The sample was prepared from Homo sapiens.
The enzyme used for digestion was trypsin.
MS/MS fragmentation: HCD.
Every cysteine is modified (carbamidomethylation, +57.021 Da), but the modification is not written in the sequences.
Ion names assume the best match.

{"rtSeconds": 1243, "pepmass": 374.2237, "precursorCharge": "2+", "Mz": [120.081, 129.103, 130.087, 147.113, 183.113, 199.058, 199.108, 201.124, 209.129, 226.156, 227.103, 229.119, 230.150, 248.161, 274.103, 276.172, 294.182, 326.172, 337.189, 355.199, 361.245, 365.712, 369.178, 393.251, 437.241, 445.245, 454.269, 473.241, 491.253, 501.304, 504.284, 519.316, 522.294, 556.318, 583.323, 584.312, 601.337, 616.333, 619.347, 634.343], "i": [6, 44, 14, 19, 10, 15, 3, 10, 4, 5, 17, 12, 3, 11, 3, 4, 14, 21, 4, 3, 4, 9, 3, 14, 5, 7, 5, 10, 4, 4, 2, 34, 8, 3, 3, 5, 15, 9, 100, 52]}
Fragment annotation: {"120.081": "imm F", "129.103": "y1-H2O", "130.087": "y1-NH3", "147.113": "y1", "199.108": "internal-PE-CO", "201.124": "internal-EV-CO", "209.129": "b2-NH3", "226.156": "b2", "227.103": "internal-PE", "229.119": "internal-EV", "276.172": "y2-H2O", "294.182": "y2", "326.172": "internal-PEV", "337.189": "b3-H2O", "355.199": "b3", "365.712": "precursor-NH3²⁺", "393.251": "y3", "437.241": "b4-NH3", "454.269": "b4", "473.241": "internal-PEVF", "504.284": "y4-H2O", "522.294": "y4", "583.323": "b5-H2O", "584.312": "b5-NH3", "601.337": "b5", "619.347": "y5"}
Likeliest peptide: KPEVFK
Confidence: secure, 99%
Lower-ranked matches: nothing close
Elemental formula: C36H58N8O9
Theoretical neutral mass: 746.4327 Da
Precursor mass error: +0.2 ppm
Share of listed intensity explained: 69%
Cleavages seen: 5 of 5
Taxon: Homo sapiens
Measured neutral mass: 746.433 Da